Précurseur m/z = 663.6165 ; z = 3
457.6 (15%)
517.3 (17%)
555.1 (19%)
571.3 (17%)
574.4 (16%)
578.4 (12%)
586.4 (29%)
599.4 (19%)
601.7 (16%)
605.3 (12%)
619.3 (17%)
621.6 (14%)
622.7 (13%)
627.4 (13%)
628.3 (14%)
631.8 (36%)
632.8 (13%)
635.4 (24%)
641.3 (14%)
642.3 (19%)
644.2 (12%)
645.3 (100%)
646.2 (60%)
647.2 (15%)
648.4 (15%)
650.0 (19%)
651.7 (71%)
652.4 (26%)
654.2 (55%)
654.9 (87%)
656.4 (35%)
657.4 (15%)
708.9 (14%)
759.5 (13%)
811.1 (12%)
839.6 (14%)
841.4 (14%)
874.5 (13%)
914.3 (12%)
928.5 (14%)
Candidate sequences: {"C(cam)NDC(cam)HQVFSNATTIANH": "90%"}
Chemical formula: C80H121N27O29S2 | Calculated mass: 1987.8265 Da | Error: +0.6 ppm | Intensity explained: 22% | Bonds covered: 7 of 16 | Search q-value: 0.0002 | Precursor neutral mass: 1987.828 Da | Peptide ends: one end was not made by the enzyme | Order taken from the database: C1-H5, Q6-V7, T13-H17
Matched peaks:
  651.7 y12^2+
  631.8 b10^2+
  656.4 y6
  555.1 y5
  657.4 y6 M+1
  928.5 y9
  841.4 y8
  914.3 b7

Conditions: Recorded for this sample: run type: standard; material: synthetic tryptic peptide pool. Run on Orbitrap Fusion ETD, fragmented with CID. MS2 resolution: low (0.5 m/z tolerance). No biological sample was used; the peptides were synthesised.